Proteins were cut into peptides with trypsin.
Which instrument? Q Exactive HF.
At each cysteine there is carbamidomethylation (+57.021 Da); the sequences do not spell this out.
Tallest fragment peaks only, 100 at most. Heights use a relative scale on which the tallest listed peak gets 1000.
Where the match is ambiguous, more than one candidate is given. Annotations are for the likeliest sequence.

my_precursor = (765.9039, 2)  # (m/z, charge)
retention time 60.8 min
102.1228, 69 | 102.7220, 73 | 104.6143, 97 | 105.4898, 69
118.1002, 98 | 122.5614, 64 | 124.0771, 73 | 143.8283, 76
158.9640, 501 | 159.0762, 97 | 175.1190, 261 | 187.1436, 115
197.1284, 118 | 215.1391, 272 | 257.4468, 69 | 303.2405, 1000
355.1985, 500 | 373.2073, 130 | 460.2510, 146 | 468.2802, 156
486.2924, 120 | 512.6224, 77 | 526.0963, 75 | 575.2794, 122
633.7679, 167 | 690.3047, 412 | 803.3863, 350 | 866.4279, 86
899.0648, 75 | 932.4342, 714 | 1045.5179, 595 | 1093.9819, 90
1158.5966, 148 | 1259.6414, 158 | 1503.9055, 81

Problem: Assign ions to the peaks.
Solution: {"y1": 175.1190, "y4": 460.2510, "y5": 575.2794, "y6": 690.3047, "y7": 803.3863, "y8": 932.4342, "y9": 1045.5179, "y10": 1158.5966, "y11": 1259.6414, "b2": 159.0762, "b4": 373.2073, "b5": 486.2924, "b4-H2O": 355.1985, "b5-H2O": 468.2802, "int(IT-CO)": 187.1436, "int(IT-H2O)": 197.1284, "int(IT)": 215.1391}

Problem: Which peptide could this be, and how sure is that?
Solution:
#1 SAITLLEIDDAVDR 99%